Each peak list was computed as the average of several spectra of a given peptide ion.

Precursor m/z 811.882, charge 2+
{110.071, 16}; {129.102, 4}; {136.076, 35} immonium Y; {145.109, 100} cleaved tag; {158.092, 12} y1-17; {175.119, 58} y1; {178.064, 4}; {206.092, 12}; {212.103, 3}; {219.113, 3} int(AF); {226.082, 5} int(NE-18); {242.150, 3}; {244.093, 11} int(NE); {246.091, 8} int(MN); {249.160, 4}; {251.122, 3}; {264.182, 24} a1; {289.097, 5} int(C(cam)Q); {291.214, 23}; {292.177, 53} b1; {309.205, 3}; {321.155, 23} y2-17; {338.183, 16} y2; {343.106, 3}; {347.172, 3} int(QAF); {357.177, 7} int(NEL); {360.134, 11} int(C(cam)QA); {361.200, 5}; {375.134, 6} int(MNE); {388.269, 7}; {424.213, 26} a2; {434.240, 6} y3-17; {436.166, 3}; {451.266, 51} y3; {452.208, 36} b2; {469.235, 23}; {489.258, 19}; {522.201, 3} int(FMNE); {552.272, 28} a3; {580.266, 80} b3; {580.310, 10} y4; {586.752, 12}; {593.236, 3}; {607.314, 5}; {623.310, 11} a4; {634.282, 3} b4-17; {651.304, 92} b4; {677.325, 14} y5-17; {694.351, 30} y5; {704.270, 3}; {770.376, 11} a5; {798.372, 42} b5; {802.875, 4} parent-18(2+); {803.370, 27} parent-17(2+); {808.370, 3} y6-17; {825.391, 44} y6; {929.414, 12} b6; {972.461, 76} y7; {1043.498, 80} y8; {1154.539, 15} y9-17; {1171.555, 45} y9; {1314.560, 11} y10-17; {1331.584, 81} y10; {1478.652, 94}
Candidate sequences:
#1 (itraq4)-FC(cam)QAFMNELYR | 0.99
Modified residues: an iTRAQ 4-plex tag on the N-terminus and carbamidomethylation on C2; Backbone bonds with an ion: 10 of 10

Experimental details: The sample comes from Plasmodium falciparum. The technique used to fragment the peptides was HCD.